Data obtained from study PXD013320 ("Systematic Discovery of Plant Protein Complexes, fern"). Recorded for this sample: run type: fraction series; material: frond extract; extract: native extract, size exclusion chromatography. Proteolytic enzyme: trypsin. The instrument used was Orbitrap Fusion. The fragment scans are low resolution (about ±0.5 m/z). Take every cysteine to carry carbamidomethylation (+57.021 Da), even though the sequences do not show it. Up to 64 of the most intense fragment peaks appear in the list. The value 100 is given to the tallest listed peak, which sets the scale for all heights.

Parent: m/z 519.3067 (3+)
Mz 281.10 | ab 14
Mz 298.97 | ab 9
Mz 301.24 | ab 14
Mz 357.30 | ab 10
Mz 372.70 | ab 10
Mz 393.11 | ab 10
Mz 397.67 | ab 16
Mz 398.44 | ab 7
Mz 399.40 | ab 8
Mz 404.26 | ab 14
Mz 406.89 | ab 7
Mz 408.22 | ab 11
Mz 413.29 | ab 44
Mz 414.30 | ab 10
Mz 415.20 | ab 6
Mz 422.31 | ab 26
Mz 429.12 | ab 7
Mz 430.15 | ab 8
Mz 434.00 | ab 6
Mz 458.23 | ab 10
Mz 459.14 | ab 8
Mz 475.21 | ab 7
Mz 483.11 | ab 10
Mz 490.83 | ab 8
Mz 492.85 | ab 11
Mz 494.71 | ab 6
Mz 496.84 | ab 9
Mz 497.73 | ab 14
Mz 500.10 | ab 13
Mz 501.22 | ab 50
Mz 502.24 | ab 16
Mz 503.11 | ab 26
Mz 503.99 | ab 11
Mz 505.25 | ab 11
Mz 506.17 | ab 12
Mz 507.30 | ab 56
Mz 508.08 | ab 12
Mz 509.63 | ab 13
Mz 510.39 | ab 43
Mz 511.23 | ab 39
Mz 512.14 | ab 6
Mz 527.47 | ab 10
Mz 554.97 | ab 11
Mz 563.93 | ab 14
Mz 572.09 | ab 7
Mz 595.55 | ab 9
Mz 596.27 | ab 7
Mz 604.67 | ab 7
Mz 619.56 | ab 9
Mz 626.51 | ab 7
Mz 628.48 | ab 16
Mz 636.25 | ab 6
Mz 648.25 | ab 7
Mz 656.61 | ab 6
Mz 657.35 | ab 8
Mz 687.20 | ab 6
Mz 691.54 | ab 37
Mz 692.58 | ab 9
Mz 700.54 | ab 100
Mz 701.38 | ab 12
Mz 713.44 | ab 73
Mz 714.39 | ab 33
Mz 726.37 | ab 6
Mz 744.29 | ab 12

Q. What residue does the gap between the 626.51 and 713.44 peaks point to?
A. It works out to 86.93, which fits serine (S) (residue mass 87.03).

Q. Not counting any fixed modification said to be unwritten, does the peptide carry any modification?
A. No, there is none to report.

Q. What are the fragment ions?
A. 301.24 y3, 372.70 b8²⁺, 406.89 y8²⁺, 413.29 b9-H2O²⁺, 422.31 b9²⁺, 430.15 b5, 527.47 y5, 563.93 y11²⁺, 626.51 y6, 628.48 b13²⁺, 657.35 y13²⁺ or b14²⁺, 700.54 y14²⁺, 713.44 y7, 714.39 y7 13C, 726.37 b8-H2O, 744.29 b8

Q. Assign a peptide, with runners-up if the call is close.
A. GVSSVVNTVSVIIGPK
Confidence: secure, 99%

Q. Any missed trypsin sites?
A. Zero missed sites.

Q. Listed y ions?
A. y3, y5, y6, y7, y8, y11 and y14.

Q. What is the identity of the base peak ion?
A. The ion at m/z 700.54 is y14²⁺, corresponding to the last 14 residues (SSVVNTVSVIIGPK), charge 2+.